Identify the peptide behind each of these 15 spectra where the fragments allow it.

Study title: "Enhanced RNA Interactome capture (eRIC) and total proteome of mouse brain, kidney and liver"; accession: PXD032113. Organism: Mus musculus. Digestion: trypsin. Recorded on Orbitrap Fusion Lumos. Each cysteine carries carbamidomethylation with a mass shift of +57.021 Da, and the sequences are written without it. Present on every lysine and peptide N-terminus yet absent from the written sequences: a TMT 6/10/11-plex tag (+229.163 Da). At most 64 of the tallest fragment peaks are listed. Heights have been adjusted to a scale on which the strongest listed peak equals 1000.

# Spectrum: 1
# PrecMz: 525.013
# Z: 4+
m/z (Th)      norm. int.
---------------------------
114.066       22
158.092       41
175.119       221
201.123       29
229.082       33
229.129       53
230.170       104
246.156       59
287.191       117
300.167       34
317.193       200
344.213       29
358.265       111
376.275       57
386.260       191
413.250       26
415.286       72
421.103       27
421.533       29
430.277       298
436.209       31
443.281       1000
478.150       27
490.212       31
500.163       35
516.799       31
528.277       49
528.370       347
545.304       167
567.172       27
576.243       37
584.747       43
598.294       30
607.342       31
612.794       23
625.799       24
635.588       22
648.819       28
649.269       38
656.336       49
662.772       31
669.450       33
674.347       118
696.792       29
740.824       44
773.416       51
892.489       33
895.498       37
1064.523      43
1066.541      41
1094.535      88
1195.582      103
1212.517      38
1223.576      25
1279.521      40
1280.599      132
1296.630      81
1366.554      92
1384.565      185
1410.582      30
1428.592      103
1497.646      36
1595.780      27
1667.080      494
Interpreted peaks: 158.092 y_1-NH3; 175.119 y_1; 201.123 internal-IS; 229.129 y_2-NH3; 230.170 intact tag; 246.156 y_2; 287.191 b_1; 300.167 y_3-NH3; 317.193 y_3; 358.265 a_2; 386.260 b_2; 413.250 y_4-NH3; 415.286 a_3; 430.277 y_4; 443.281 b_3; 528.277 y_5-NH3; 545.304 y_5; 656.336 y_6-H2O; 662.772 y_12-NH3++; 669.450 b_5; 674.347 y_6; 773.416 y_7; 1195.582 a_10; 1212.517 y_11; 1223.576 b_10; 1410.582 y_13-H2O; 1428.592 y_13
Shortlist:
#1 GVGIISEGNETVEDIAAR with a calcium ion in place of two protons (+37.947 Da); the site is not settled [90%]
Neutral mass: 2096.023 Da

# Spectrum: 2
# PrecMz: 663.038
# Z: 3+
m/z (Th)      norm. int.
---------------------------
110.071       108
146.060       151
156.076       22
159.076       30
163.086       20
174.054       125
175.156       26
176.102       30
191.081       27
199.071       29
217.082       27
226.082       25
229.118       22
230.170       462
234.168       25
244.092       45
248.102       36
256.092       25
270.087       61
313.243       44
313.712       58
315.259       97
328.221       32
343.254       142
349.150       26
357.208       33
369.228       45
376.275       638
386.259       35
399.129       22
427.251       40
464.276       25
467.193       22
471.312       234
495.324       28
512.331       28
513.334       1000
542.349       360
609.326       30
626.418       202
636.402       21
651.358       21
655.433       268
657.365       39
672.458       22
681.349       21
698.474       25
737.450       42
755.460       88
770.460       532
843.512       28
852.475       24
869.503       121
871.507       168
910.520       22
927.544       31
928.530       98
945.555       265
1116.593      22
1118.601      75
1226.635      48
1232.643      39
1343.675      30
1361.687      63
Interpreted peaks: 110.071 immonium H; 159.076 internal-TG; 199.071 internal-DT-H2O; 217.082 internal-DT; 226.082 internal-NE-H2O; 229.118 internal-LD; 230.170 intact tag; 244.092 internal-NE; 248.102 internal-GW(+3.99); 313.712 y_3++; 315.259 a_1; 343.254 b_1; 349.150 internal-TGW(+3.99); 369.228 y_4-H2O++; 376.275 y_1; 471.312 b_2; 495.324 y_2-H2O; 513.334 y_2; 542.349 b_3; 609.326 y_8++; 626.418 y_3; 655.433 b_4; 657.365 parent-NH3+++; 737.450 y_4-H2O; 755.460 y_4; 770.460 b_5; 843.512 a_6; 852.475 y_5-NH3; 869.503 y_5; 871.507 b_6; 910.520 b_7-H2O; 928.530 b_7; 1116.593 y_7; 1118.601 b_8; 1232.643 b_9; 1343.675 b_10-H2O; 1361.687 b_10
Shortlist:
#1 LQALDTGW(+3.99)NELHK [90%]
Intensity explained: 81%
Neutral mass: 1986.092 Da

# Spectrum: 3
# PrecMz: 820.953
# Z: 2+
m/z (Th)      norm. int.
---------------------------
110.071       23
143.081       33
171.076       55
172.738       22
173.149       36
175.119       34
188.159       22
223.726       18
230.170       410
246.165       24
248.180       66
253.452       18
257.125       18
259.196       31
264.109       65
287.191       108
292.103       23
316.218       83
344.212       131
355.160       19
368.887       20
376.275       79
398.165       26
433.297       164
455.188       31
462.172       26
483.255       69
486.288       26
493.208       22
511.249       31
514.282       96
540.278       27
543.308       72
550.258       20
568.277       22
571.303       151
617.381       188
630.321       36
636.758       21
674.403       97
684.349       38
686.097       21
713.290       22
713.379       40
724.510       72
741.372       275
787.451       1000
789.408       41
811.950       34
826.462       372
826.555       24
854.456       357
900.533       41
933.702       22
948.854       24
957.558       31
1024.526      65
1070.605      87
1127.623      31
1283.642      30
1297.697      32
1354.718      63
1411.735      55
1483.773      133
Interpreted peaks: 143.081 internal-GP(+15.99)-CO; 171.076 internal-GP(+15.99); 230.170 intact tag; 259.196 a_1; 287.191 b_1; 316.218 a_2; 344.212 b_2; 355.160 internal-P(+15.99)GP(+15.99)A; 376.275 y_1; 398.165 internal-P(+15.99)GGP(+15.99)G; 433.297 y_2; 486.288 a_4; 511.249 internal-P(+15.99)GGP(+15.99)GL; 514.282 b_4; 543.308 a_5; 571.303 b_5; 617.381 y_4; 674.403 y_5; 684.349 b_6; 713.379 a_7; 741.372 b_7; 787.451 y_6; 811.950 parent-H2O++; 826.462 a_8; 854.456 b_8; 900.533 y_7; 957.558 y_8; 1024.526 b_10; 1070.605 y_9; 1127.623 y_10; 1297.697 y_12; 1354.718 y_13
Shortlist:
#1 GGP(+15.99)GGP(+15.99)GLP(+15.99)GP(+15.99)AGK [75%]
Neutral mass: 1639.891 Da

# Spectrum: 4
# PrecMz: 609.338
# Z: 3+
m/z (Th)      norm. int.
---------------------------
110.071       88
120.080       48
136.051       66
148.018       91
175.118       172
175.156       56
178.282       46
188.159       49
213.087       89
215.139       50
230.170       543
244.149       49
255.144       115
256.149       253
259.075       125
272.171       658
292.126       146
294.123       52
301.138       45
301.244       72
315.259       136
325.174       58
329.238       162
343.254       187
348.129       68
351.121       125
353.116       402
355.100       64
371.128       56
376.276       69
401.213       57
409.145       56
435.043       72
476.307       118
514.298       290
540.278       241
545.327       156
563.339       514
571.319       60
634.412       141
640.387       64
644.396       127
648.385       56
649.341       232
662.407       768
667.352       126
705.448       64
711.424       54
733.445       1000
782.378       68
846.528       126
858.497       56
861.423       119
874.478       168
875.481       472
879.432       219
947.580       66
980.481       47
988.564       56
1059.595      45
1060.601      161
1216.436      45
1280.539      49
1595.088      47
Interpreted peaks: 110.071 immonium H; 120.080 immonium F; 175.118 y_1; 213.087 internal-PD; 215.139 internal-IT; 230.170 intact tag; 255.144 y_2-NH3; 272.171 y_2; 301.244 a_1; 325.174 y_5-H2O++; 329.238 b_1; 401.213 y_3; 476.307 b_2; 514.298 y_4; 545.327 b_3-H2O; 563.339 b_3; 634.412 a_4; 644.396 b_4-H2O; 649.341 y_5-H2O; 662.407 b_4; 667.352 y_5; 705.448 a_5; 733.445 b_5; 782.378 y_6; 846.528 b_6; 861.423 y_7-H2O; 879.432 y_7; 947.580 b_7; 980.481 y_8
Shortlist:
#1 VFSVAITPDH(+15.99)LEPR [75%]
Neutral mass: 1824.992 Da

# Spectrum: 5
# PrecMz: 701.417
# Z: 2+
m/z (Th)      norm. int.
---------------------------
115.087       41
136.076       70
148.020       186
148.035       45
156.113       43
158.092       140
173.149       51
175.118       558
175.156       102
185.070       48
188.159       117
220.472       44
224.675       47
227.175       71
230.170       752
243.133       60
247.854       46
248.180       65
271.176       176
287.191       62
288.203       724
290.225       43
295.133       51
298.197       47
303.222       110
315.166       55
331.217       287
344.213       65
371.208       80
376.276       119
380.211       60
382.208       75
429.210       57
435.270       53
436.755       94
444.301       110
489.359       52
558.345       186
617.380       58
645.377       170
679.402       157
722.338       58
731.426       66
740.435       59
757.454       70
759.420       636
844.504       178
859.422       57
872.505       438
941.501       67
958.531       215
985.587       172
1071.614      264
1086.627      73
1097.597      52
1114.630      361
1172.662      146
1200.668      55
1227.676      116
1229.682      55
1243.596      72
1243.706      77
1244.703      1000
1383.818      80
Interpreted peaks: 158.092 y_1-NH3; 175.118 y_1; 227.175 internal-LL; 230.170 intact tag; 243.133 internal-LE; 271.176 y_2-NH3; 288.203 y_2; 303.222 a_1; 315.166 internal-LNS; 331.217 b_1; 429.210 internal-LNSN; 444.301 b_2; 558.345 b_3; 617.380 a_4; 645.377 b_4; 731.426 a_5; 740.435 y_6-NH3; 757.454 y_6; 759.420 b_5; 844.504 a_6; 872.505 b_6; 941.501 y_8-NH3; 958.531 y_8; 985.587 b_7; 1071.614 y_9; 1097.597 b_8-NH3; 1114.630 b_8
Shortlist:
#1 TLNSNLLEIR [99%]
Intensity explained: 63%
Neutral mass: 1400.819 Da

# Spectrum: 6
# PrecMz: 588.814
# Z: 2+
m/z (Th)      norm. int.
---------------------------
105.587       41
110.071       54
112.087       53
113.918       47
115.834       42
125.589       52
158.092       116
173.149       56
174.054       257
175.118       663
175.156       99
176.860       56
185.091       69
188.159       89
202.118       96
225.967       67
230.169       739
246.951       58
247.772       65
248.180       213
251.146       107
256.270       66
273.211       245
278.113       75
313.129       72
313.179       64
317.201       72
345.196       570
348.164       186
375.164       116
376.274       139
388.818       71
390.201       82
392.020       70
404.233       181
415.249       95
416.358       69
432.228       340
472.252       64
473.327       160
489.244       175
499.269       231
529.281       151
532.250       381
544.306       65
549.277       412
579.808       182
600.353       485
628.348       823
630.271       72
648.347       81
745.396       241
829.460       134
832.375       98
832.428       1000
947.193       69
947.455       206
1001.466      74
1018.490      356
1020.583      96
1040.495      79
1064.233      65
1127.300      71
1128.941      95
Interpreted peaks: 112.087 immonium R-NH3; 158.092 y_1-NH3; 175.118 y_1; 185.091 internal-SP; 230.169 intact tag; 278.113 internal-SW(+3.99); 317.201 a_1; 345.196 b_1; 348.164 y_2-NH3; 375.164 internal-PSW(+3.99); 404.233 a_2; 432.228 b_2; 529.281 b_3; 532.250 y_4-NH3; 549.277 y_4; 579.808 parent-H2O++; 600.353 a_4; 628.348 b_4; 648.347 y_5; 745.396 y_6; 832.428 y_7
Shortlist:
#1 DSPVPSW(+3.99)R [90%]
Intensity explained: 61%
Neutral mass: 1175.613 Da

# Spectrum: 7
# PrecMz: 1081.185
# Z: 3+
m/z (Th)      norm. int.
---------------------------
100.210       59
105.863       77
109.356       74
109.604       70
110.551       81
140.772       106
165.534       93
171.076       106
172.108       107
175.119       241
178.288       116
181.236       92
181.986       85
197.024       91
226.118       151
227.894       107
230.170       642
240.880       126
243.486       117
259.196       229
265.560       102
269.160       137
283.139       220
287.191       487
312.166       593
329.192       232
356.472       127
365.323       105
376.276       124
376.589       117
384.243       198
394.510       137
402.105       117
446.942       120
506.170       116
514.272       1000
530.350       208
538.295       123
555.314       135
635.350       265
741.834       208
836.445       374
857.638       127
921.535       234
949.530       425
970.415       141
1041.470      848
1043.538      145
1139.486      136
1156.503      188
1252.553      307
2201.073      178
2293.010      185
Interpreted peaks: 171.076 internal-P(+15.99)G; 175.119 y_1; 226.118 internal-PQ; 230.170 intact tag; 259.196 a_1; 283.139 internal-GPQ; 287.191 b_1; 312.166 y_3-NH3; 329.192 y_3; 384.243 b_2; 514.272 y_5; 741.834 y_15++; 836.445 b_7; 921.535 a_8; 949.530 b_8; 1041.470 y_11; 1156.503 y_12; 2201.073 b_21; 2293.010 y_24
Shortlist:
#1 GPP(+15.99)GPQGLP(+15.99)GQPGTAGEP(+15.99)GRDGNPGSDGQPGR [15%]
#2 GPP(+15.99)GPQGLPGQP(+15.99)GTAGEP(+15.99)GRDGNPGSDGQPGR [15%]
Too few site-determining ions to place the modification firmly.
Neutral mass: 3240.533 Da

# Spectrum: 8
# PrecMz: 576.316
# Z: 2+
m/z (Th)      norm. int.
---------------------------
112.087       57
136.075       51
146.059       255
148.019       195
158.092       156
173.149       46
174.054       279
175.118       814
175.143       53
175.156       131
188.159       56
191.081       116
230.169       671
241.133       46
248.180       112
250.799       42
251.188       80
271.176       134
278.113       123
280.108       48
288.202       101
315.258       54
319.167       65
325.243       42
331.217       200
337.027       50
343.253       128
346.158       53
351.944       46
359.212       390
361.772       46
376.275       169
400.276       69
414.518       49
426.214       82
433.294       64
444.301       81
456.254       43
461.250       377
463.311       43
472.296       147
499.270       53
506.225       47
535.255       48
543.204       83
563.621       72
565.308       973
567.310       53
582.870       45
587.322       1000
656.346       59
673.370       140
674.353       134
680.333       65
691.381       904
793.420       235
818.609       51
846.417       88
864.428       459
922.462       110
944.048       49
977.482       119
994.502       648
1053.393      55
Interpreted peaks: 112.087 immonium R-NH3; 158.092 y_1-NH3; 175.118 y_1; 230.169 intact tag; 271.176 y_2-NH3; 278.113 internal-SW(+3.99); 288.202 y_2; 331.217 a_1; 359.212 b_1; 444.301 a_2; 461.250 y_3-NH3; 472.296 b_2; 506.225 internal-LDSW(+3.99); 565.308 y_4; 567.310 parent-H2O++; 587.322 b_3; 656.346 b_4-H2O; 674.353 b_4; 680.333 y_5; 793.420 y_6; 846.417 b_5-H2O; 864.428 b_5
Shortlist:
#1 ELDSW(+3.99)LR [90%]
Intensity explained: 57%
Neutral mass: 1150.617 Da

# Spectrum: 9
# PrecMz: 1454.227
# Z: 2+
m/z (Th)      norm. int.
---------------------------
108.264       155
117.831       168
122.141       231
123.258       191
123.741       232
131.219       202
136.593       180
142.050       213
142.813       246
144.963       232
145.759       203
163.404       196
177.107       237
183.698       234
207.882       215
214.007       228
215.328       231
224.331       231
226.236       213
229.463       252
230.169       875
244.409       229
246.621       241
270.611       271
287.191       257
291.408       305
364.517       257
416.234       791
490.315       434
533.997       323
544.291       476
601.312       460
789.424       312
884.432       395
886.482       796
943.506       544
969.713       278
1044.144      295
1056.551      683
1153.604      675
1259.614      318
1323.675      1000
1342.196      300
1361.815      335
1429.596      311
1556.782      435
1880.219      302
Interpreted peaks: 230.169 intact tag; 287.191 b_1; 416.234 b_2; 490.315 y_3; 544.291 b_3; 601.312 b_4; 789.424 y_6; 884.432 b_7; 886.482 y_7; 943.506 y_8; 1056.551 y_9; 1153.604 y_10; 1323.675 y_12
Shortlist:
#1 GEQGP(+15.99)P(+15.99)GPTGFQGLP(+15.99)GPP(+15.99)GPP(+15.99)GEGGK [40%]
Neutral mass: 2906.439 Da

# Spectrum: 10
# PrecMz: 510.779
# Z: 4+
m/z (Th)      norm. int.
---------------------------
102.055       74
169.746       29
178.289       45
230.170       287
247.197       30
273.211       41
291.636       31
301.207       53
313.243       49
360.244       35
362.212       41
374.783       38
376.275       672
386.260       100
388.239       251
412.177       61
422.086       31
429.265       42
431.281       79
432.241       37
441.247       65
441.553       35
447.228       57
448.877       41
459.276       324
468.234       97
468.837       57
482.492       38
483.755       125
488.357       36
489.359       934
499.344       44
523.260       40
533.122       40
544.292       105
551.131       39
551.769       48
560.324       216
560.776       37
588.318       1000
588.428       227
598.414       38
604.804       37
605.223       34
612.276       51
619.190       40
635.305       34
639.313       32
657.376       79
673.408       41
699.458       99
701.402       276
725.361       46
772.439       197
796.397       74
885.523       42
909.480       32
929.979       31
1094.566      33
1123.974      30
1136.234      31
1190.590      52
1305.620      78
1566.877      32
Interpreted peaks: 102.055 immonium E; 230.170 intact tag; 273.211 a_1; 301.207 b_1; 360.244 a_2; 376.275 y_1; 388.239 b_2; 431.281 a_3; 459.276 b_3; 489.359 y_2; 588.428 y_3; 612.276 b_4; 699.458 y_4-H2O; 725.361 b_5; 796.397 b_6; 909.480 b_7; 1305.620 b_11-H2O
Shortlist:
#1 ASAELALGENNEVLK and an aluminium ion in place of three protons (+23.958 Da), position not fixed by the fragments [90%]
Neutral mass: 2039.087 Da

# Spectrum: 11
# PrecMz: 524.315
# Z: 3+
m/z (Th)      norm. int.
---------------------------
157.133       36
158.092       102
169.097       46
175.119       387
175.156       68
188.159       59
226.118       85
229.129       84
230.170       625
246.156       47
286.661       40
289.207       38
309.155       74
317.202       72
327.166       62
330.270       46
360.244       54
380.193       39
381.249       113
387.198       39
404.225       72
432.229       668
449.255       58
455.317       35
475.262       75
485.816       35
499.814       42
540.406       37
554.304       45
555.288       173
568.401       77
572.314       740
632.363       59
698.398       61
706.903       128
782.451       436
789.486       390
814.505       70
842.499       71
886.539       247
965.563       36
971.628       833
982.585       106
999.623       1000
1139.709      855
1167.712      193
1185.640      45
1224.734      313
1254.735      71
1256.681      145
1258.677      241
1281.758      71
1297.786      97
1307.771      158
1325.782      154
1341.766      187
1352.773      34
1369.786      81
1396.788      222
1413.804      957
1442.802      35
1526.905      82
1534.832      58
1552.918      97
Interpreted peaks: 158.092 y_1-NH3; 169.097 internal-PA; 175.119 y_1; 226.118 internal-PAG; 229.129 y_2-NH3; 230.170 intact tag; 246.156 y_2; 286.661 y_6++; 289.207 a_1; 317.202 b_1; 327.166 internal-PAGT; 387.198 y_4-NH3; 404.225 y_4; 432.229 b_2; 455.317 internal-KP; 475.262 y_5; 554.304 y_6-H2O; 555.288 y_6-NH3; 568.401 internal-KPI; 572.314 y_6; 782.451 y_8; 789.486 b_3; 886.539 b_4; 971.628 a_5; 999.623 b_5; 1139.709 y_9; 1167.712 b_7; 1224.734 b_8; 1254.735 y_10; 1297.786 a_9; 1307.771 b_9-H2O; 1325.782 b_9
Shortlist:
#1 SDKPIPAGTAR [99%]
Intensity explained: 71%
Neutral mass: 1569.923 Da

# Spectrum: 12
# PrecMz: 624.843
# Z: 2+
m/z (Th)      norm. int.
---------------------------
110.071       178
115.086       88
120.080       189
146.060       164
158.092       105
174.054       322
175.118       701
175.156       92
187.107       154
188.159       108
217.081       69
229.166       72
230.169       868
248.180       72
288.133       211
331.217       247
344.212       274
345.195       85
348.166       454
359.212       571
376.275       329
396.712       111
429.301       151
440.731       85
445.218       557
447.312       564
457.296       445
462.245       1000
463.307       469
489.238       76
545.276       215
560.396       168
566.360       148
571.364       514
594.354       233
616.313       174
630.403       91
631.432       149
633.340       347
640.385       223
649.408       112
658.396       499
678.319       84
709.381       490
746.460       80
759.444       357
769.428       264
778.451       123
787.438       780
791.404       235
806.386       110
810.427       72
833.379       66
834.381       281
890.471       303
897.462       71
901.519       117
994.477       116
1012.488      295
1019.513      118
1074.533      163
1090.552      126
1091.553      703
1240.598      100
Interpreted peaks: 158.092 y_1-NH3; 175.118 y_1; 230.169 intact tag; 331.217 a_1; 348.166 y_2-NH3; 359.212 b_1; 445.218 y_3-NH3; 462.245 y_3; 571.364 b_3; 630.403 a_4; 640.385 b_4-H2O; 658.396 b_4; 678.319 y_5; 759.444 a_5; 769.428 b_5-H2O; 787.438 b_5; 791.404 y_6; 890.471 y_7
Shortlist:
#1 EVLSEPW(+3.99)R [90%]
Intensity explained: 47%
Neutral mass: 1247.671 Da

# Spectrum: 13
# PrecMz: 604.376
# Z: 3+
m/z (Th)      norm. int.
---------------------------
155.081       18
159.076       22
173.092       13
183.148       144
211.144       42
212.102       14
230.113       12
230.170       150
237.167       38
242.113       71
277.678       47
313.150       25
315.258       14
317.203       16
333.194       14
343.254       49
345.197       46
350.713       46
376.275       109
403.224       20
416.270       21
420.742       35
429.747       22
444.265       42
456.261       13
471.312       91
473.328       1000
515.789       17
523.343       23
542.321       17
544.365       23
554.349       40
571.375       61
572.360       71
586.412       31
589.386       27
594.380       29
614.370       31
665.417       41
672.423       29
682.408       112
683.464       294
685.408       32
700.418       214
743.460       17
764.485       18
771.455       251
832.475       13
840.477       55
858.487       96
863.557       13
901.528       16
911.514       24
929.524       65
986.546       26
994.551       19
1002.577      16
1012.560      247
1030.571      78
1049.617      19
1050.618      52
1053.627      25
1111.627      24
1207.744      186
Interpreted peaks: 230.170 intact tag; 237.167 y_2++; 315.258 a_1; 343.254 b_1; 376.275 y_1; 471.312 b_2; 473.328 y_2; 554.349 b_6-H2O++; 685.408 y_4
Shortlist:
#1 LQKAPEDPPK selected as M+1 [98%]
Intensity explained: 34%
Neutral mass: 1810.106 Da (M+1 peak)

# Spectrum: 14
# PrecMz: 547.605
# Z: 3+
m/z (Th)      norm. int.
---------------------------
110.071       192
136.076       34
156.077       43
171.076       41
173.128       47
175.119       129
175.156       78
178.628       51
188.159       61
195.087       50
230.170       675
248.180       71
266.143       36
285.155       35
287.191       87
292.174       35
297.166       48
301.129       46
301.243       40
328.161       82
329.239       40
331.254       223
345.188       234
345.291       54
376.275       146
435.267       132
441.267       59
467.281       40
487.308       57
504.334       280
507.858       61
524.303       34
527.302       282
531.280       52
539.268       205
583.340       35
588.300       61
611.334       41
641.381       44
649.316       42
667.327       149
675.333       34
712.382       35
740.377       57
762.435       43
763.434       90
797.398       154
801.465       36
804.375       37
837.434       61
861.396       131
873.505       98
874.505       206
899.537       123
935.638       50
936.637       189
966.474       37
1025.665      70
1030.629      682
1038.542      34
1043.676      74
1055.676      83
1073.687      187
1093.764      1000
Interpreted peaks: 110.071 immonium H; 175.119 y_1; 230.170 intact tag; 287.191 b_1; 328.161 y_3-NH3; 345.188 y_3; 467.281 b_3-CH4SO; 524.303 b_4-CH4SO; 531.280 b_3; 539.268 y_5; 588.300 b_4; 611.334 b_5-CH4SO; 667.327 y_6; 675.333 b_5; 740.377 b_6-CH4SO; 797.398 b_7-CH4SO; 804.375 b_6; 837.434 y_8; 861.396 b_7; 966.474 y_9; 1038.542 b_9-CH4SO
Shortlist:
#1 GPM(+15.99)GSEGIQGHP(+15.99)GR [55%]
#2 GP(+15.99)MGSEGIQGHP(+15.99)GR [20%]
Too few site-determining ions to place the modification firmly.
Neutral mass: 1639.793 Da

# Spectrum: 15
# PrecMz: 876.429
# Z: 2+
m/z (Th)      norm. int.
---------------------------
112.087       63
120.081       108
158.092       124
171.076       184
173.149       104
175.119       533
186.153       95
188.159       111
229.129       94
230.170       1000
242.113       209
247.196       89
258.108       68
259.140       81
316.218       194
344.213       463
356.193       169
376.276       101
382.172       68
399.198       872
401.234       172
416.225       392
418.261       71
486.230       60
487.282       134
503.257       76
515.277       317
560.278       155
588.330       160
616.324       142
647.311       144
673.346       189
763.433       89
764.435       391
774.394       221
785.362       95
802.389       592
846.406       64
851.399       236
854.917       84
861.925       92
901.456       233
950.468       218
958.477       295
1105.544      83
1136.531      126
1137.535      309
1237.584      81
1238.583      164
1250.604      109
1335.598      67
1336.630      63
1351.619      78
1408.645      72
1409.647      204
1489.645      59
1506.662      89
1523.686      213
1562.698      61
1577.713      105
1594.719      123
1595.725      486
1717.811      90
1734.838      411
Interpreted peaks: 112.087 immonium R-NH3; 120.081 immonium F; 158.092 y_1-NH3; 171.076 internal-P(+15.99)G; 175.119 y_1; 229.129 y_2-NH3; 230.170 intact tag; 242.113 internal-P(+15.99)GA; 258.108 internal-GSP(+15.99); 316.218 a_1; 344.213 b_1; 399.198 y_4-NH3; 401.234 b_2; 416.225 y_4; 486.230 y_5-NH3; 487.282 a_3; 503.257 y_5; 515.277 b_3; 560.278 y_6; 588.330 a_4; 616.324 b_4; 647.311 y_7; 673.346 b_5; 774.394 a_6; 785.362 b_6-NH3; 802.389 b_6; 851.399 y_9; 901.456 b_7; 950.468 y_10; 958.477 b_8; 1105.544 b_9; 1136.531 y_12; 1237.584 y_13; 1336.630 b_12; 1351.619 y_14; 1408.645 y_15
Shortlist:
#1 NGNTGEVGFSGSP(+15.99)GAR [75%]
Neutral mass: 1750.843 Da